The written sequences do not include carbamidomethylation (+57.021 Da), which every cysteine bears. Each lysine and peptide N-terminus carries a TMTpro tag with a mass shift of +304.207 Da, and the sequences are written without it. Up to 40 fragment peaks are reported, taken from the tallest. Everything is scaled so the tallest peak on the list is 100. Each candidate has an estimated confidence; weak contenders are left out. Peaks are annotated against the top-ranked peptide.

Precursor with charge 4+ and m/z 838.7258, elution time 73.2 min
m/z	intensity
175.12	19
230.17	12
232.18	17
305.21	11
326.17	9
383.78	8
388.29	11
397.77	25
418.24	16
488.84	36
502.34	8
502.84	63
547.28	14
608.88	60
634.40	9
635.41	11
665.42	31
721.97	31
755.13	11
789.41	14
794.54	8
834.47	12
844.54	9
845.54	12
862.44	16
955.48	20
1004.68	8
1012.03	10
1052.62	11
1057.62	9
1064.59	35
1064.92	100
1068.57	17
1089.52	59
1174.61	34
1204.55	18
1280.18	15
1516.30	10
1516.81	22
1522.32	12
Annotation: y1 175.12; y4 418.24; y5 547.28; y7 789.41; y10 1089.52; y11 1204.55; y13(2+) 862.44; y14(2+) 955.48; y15(2+) 1012.03; y16(2+) 1068.57; y18(2+) 1174.61; b2 794.54; b2(2+) 397.77; b4 1004.68; b4(2+) 502.84; b6(2+) 608.88; b7(2+) 665.42; b8(2+) 721.97; b12(3+) 755.13; precursor-17(4+) 834.47; int(IPD) 326.17; tag ion 305.21
Candidate: GKPIPDIIWSKDGNELEETAAR
Estimated confidence: firm
Also possible: none close
Modified residues: only the fixed ones; Intensity explained: 59%; Bond coverage: 12 of 21; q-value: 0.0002; Protein's organism: Mus musculus; Neutral mass: 3350.874 Da; Order not shown by the fragments: G1-K2, P3-I4, P5-D6, S10-K11, G13-E15, L16-E17, T19-A21

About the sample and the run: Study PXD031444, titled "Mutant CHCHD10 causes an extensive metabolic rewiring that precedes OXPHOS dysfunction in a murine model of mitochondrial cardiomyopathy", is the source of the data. The sample originates from Mus musculus. Proteins were subjected to digestion with trypsin. These are HCD spectra acquired on Orbitrap Fusion Lumos.